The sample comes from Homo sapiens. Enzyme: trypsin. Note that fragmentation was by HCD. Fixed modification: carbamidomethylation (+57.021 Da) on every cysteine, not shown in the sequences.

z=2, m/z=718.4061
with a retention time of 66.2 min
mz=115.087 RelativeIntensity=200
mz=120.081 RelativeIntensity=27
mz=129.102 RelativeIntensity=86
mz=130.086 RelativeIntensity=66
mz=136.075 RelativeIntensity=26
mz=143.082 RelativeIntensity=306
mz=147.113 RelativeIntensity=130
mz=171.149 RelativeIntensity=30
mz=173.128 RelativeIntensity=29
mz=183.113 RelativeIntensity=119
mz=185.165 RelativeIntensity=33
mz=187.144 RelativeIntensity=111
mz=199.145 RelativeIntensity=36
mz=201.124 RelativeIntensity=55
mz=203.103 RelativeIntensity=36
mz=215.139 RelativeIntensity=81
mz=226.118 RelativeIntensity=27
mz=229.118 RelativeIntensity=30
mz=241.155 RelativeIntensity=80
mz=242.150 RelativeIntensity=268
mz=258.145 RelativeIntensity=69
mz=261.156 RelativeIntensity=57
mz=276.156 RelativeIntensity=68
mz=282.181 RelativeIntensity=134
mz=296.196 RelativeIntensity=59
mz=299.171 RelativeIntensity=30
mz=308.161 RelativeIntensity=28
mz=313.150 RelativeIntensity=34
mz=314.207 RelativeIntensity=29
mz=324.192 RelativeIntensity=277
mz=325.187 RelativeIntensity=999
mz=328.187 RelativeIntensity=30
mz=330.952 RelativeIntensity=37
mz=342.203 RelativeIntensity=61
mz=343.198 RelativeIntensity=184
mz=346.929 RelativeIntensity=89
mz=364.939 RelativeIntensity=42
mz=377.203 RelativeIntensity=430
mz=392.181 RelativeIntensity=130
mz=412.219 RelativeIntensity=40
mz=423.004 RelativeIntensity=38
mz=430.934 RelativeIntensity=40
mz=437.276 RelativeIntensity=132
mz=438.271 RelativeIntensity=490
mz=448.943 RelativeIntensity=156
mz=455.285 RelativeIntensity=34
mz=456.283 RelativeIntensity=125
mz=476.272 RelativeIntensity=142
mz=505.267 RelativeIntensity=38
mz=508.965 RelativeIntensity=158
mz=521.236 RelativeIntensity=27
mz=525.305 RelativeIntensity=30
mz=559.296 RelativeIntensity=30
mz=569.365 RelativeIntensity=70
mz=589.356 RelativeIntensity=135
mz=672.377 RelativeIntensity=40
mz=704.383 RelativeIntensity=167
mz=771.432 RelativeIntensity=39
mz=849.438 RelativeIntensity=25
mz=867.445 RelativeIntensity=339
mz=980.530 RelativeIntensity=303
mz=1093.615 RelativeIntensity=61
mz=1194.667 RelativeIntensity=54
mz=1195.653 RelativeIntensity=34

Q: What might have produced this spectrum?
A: (carb)-VVTLLYDLVTEK
Estimated confidence: 99%

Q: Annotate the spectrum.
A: y1+ +K = 147.113, y2+ +E = 276.156, y3+ +T = 377.203, y4+ +V = 476.272, y5+ +L = 589.356, y6+ +D = 704.383, y7+ +Y = 867.445, y8+ +L = 980.530, y9+ +L = 1093.615, y10+ +T = 1194.667, b1+ +(carb)-V = 143.082, b2+ +V = 242.150, b3+ +T = 343.198, b4+ +L = 456.283, b5+ +L = 569.365, y1-H2O+ = 129.102, y1-NH3+ = 130.086, y2-H2O+ = 258.145, y7-H2O+ = 849.438, b3-H2O+ = 325.187, b4-H2O+ = 438.271, a1+ = 115.087, VT-CO internal = 173.128, VT-H2O internal = 183.113, TL-CO internal = 187.144, VT internal = 201.124, TL internal = 215.139, DL internal = 229.118, VTL-H2O internal = 296.196, VTL internal = 314.207, DLV internal = 328.187, LYD internal = 392.181, LLYD internal = 505.267, Y immonium = 136.075

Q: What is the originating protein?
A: Nucleotide exchange factor SIL1 (SIL1, Q9H173), residues 332 to 343.